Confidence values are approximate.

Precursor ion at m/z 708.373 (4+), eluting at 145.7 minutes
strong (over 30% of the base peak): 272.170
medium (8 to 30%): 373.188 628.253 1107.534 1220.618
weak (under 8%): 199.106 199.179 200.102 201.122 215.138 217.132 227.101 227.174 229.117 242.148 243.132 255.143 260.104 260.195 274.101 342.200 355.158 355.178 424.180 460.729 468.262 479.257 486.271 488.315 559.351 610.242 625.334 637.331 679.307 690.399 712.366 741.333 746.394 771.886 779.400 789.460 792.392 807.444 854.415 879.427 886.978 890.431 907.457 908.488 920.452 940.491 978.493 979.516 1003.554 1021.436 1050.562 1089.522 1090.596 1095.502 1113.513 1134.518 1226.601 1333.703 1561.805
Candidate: QMLLPEQSADLLLEAQAATGHIIDPR (0.99)
Elemental formula: C123H204N34O40S
Calculated monoisotopic mass: 2829.4695 Da
Bonds covered: 13 of 25
Peak identities: 199.11 int. PE-CO, 199.18 int. LL-CO, 200.10 int. AQ, 201.12 int. DL-CO, 215.14 int. LE-CO, 227.10 int. PE, 227.17 int. LL, 229.12 int. DL, 243.13 int. LE, 255.14 y2-NH3, 260.10 b2, 272.17 y2, 274.10 int. SAD, 342.20 int. DLL, 355.16 int. PEQ, 355.18 b3-H2O, 373.19 b3, 468.26 b4-H2O, 479.26 int. HIID, 486.27 b4, 625.33 y12++, 628.25 int. PEQSAD, 712.37 b6, 746.39 y14++, 807.44 y7, 908.49 y8, 979.52 y9, 1050.56 y10, 1095.50 b10-H2O, 1113.51 b10, 1226.60 b11

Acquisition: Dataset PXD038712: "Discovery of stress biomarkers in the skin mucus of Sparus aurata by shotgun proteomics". Taxon: Sparus aurata. The protease used was trypsin. Run on Q Exactive.